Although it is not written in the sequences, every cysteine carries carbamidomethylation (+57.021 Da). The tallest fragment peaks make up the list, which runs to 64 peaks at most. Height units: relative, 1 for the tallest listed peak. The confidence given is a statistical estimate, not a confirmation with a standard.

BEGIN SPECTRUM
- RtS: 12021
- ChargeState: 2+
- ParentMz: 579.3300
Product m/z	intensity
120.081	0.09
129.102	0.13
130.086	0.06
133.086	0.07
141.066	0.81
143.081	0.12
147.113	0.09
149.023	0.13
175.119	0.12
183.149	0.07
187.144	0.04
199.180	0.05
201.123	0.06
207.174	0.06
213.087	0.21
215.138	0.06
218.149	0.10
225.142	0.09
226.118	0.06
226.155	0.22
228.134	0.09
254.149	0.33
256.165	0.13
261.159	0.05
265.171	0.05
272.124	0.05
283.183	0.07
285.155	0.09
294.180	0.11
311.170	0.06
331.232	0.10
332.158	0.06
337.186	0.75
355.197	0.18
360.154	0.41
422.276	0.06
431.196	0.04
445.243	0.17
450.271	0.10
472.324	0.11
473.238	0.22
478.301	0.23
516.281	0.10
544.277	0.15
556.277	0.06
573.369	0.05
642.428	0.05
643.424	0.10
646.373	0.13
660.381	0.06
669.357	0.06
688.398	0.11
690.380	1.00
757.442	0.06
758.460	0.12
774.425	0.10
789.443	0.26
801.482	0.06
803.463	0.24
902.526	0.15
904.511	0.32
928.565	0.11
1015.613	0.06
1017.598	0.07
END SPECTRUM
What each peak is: 147.113 -> y1+ +K; 218.149 -> y2+ +A; 331.232 -> y3+ +L; 478.301 -> y4+ +F; 690.380 -> y6+ +PD; 803.463 -> y7+ +L; 904.511 -> y8+ +T; 1017.598 -> y9+ +L; 141.066 -> b1+ +(carb)-P; 254.149 -> b2+ +L; 355.197 -> b3+ +T; 129.102 -> y1-H2O+; 130.086 -> y1-NH3+; 201.123 -> y2-NH3+; 337.186 -> b3-H2O+; 450.271 -> b4-H2O+; 226.155 -> a2+; 187.144 -> int. LT-CO; 213.087 -> int. PD; 215.138 -> int. LT; 261.159 -> int. FL; 360.154 -> int. PDF; 473.238 -> int. LPDF; 544.277 -> int. PDFLA; 120.081 -> Imm-F
Peptide: (carb)-PLTLPDFLAK
Reliability: 0.99
Other contenders: -
Modifications: carbamylation on the N-terminus
Elemental formula: C55H88N12O15
Calculated monoisotopic mass: 1156.6492 Da
Precursor mass error: -3.2 ppm
Protein's organism: Homo sapiens

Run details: The sample analysed here came from Homo sapiens. Recorded for this sample: run type: fraction series; strain: HEK293; material: cells; dose: 250 µg peptide; fraction: 01. Digestion protease: trypsin. The spectra were recorded with HCD fragmentation.